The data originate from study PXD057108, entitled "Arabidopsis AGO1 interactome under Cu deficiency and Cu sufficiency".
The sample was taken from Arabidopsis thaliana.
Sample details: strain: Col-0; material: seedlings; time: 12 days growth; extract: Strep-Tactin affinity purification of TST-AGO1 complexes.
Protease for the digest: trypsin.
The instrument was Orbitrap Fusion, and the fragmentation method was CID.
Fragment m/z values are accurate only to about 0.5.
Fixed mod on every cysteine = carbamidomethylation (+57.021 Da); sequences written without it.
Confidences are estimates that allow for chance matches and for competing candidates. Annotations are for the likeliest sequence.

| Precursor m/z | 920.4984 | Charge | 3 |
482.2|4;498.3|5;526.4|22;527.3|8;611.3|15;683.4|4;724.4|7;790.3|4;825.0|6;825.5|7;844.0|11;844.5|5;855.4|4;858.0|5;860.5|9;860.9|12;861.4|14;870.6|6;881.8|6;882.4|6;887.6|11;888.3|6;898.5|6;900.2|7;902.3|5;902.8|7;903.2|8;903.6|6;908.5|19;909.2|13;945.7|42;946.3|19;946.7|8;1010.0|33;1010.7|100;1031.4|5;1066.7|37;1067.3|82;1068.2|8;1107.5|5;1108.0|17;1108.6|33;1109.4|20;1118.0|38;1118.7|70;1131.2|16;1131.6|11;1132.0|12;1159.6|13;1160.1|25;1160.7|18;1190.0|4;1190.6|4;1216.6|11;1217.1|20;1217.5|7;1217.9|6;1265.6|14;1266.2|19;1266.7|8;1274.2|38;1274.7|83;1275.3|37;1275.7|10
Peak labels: 683.4 is y13++ | 825.0 is y16++ +ALV | 860.9 is y17++ +A | 945.7 is y19++ +GI | 1010.0 is y20++ +E | 1066.7 is y21++ +I | 1131.2 is y22++ +E | 1160.1 is y23++ +G | 1217.1 is y24++ +N | 1274.2 is y25++ +D | 887.6 is y26+++ +L | 870.6 is b8 | 611.3 is b6-NH3
Peptide call: VLDNGEIEGIAALVSSLDSAGKINFVK
Probability: 90%
PTMs: none; Formula: C122H203N31O41; Error: -0.7 ppm; Share of listed intensity explained: 24%; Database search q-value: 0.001; Residues the ladder does not order: G9-I10, A12-V14, S15-K27